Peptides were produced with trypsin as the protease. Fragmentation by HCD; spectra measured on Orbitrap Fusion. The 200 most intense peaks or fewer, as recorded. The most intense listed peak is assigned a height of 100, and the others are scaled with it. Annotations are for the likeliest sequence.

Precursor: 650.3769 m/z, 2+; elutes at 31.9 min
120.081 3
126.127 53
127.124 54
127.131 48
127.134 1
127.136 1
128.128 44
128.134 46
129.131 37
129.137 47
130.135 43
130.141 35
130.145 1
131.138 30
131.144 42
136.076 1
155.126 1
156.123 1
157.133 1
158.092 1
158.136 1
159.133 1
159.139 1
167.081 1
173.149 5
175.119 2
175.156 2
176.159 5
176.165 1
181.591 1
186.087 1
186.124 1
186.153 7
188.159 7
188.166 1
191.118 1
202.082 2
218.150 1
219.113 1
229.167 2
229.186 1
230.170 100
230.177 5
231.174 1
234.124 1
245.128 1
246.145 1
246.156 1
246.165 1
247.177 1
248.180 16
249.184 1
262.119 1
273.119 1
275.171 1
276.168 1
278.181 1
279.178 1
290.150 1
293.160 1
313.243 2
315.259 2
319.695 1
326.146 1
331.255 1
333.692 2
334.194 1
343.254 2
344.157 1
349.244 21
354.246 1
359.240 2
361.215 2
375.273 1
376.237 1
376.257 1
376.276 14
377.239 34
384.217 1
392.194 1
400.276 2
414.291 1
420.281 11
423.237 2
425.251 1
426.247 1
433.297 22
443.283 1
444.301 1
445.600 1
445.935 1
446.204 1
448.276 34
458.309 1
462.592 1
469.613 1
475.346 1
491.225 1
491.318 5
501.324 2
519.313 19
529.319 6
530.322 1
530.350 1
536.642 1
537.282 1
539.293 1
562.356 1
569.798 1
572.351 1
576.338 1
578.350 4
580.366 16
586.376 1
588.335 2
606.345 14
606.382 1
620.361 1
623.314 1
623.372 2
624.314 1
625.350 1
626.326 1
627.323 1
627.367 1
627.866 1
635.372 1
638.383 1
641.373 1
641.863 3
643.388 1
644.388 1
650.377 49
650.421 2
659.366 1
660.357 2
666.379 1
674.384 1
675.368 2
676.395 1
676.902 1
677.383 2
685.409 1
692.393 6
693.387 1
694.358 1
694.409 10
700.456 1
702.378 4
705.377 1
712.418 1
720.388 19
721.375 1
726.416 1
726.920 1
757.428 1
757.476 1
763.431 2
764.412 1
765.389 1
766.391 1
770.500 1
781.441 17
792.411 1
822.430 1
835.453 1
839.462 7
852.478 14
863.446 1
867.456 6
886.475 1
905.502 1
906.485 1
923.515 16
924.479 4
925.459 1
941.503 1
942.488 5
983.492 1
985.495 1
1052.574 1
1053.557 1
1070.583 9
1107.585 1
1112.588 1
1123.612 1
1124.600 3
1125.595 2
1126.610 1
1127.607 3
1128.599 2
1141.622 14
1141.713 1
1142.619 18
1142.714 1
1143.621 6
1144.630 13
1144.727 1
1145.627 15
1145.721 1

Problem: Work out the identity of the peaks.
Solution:
mz,ion
376.276,y1 +K[+229.1629]
433.297,y2 +G
580.366,y3 +F
694.409,y4 +N
781.441,y5 +S
852.478,y6 +A
923.515,y7 +A
377.239,b1 +[+229.1629]-F
448.276,b2 +A
519.313,b3 +A
606.345,b4 +S
720.388,b5 +N
867.456,b6 +F
924.479,b7 +G
562.356,y3-H2O
676.395,y4-H2O
677.383,y4-NH3
763.431,y5-H2O
764.412,y5-NH3
835.453,y6-NH3
905.502,y7-H2O
588.335,b4-H2O
702.378,b5-H2O
349.244,a1
420.281,a2
491.318,a3
578.350,a4
692.393,a5
839.462,a6
641.373,precursor-H2O 2+
641.863,precursor-NH3 2+
650.377,precursor 2+
202.082,SN internal
234.124,NF-CO internal
262.119,NF internal
273.119,ASN internal
344.157,AASN internal
120.081,immonium F
230.170,whole tag
126.127,tag reporter
127.124,tag reporter
127.131,tag reporter
127.134,tag reporter
127.136,tag reporter
128.128,tag reporter
128.134,tag reporter
129.131,tag reporter
129.137,tag reporter
130.135,tag reporter
130.141,tag reporter
130.145,tag reporter
131.138,tag reporter
131.144,tag reporter
231.174,whole tag isotope

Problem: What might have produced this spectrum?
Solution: [+229.1629]-FAASNFGK[+229.1629] (99%)

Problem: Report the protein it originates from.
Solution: Protein unc-13 homolog A (Unc13a, Q62768), residues 936 to 943 (shared; other genes: 1).

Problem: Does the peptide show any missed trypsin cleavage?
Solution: No site was missed.

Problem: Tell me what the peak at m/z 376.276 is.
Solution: Ion y1 is the peak at m/z 376.276: the last residue (K), charge 1+.

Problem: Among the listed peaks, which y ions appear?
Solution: y1, y2, y3, y4, y5, y6 and y7.